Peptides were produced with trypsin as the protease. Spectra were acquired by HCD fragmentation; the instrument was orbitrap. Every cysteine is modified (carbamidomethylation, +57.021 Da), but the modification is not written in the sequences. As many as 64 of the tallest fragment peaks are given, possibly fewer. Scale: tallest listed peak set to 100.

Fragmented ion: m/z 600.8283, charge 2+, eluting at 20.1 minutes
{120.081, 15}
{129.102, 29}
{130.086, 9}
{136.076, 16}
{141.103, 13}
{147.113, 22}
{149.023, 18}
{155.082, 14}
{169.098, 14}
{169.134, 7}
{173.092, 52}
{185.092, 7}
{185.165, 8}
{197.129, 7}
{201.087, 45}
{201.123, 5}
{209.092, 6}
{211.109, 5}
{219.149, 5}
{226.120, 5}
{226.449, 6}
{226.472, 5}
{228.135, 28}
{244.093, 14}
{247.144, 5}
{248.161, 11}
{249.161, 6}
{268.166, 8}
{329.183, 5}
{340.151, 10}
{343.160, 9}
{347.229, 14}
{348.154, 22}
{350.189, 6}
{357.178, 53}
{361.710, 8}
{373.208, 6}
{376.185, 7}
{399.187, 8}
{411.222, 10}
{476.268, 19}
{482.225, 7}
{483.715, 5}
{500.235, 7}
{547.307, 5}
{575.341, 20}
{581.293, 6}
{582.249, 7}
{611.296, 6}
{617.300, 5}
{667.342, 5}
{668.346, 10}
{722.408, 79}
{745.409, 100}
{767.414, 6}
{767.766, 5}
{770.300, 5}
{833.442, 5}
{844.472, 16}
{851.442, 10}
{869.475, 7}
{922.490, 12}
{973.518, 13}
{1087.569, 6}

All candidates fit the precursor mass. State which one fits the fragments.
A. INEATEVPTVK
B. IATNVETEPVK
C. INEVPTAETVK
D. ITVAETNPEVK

C, sequence INEVPTAETVK. Counting the matched b and y ions gives 7 for A, 2 for B, 11 for C and 2 for D.

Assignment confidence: confident, 99%
Peaks accounted for: y1-H2O 129.10; y1-NH3 130.09; y1 147.11; b2-NH3 211.11; b2 228.14; a3 329.18; b3-NH3 340.15; NEV internal 343.16; y3 347.23; b3 357.18; y7++ 373.21; PTAE internal 399.19; y4 476.27; PTAET internal 500.24; y5 547.31; y7 745.41; y8 844.47; y9 973.52; y10 1087.57